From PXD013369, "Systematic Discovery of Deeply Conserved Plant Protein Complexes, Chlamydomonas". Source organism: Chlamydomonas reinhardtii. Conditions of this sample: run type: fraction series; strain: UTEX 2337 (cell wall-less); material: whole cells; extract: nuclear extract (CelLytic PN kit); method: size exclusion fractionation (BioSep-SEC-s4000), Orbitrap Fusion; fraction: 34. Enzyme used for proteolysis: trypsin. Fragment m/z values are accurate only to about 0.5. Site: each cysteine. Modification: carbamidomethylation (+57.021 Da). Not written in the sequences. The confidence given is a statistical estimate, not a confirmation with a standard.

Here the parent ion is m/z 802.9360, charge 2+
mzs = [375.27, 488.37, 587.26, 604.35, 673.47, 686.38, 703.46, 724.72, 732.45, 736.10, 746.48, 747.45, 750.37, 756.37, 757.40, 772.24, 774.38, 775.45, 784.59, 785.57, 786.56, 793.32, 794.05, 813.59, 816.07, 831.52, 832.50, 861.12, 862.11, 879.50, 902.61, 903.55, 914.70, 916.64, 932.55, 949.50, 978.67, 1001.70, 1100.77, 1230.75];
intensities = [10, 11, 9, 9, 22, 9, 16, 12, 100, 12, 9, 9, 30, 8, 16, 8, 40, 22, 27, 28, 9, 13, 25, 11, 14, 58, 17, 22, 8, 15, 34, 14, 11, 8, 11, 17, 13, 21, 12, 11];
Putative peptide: GSNVFVVAGTGQLSIR
Estimated probability: 0.99
Not ruled out: none in contention
Elemental formula: C70H117N21O22 | Monoisotopic mass: 1603.8682 Da | Precursor mass error: -6.7 ppm | Intensity explained: 43% | Cleavages seen: 7 of 15 | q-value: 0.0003 | Protein: Uncharacterized protein (CHLRE_02g081250v5, A0A2K3E0L8) | Location: 80-95 | Organism: Chlamydomonas reinhardtii | Order not fixed by the main ion series: G1-F5, G9-T10, G11-Q12, S14-R16
Peak labels: 375.27 (y3), 488.37 (y4), 587.26 (b6-NH3), 604.35 (b6), 673.47 (y6), 686.38 (b7-NH3), 703.46 (b7), 746.48 (a8), 757.40 (b8-NH3 or y7-NH3), 794.05 (precursor-H2O 2+), 813.59 (b9-H2O or y8-H2O), 831.52 (y8), 832.50 (y8 isotope), 902.61 (y9), 903.55 (y9 isotope), 932.55 (b10), 1001.70 (y10), 1100.77 (y11), 1230.75 (b13)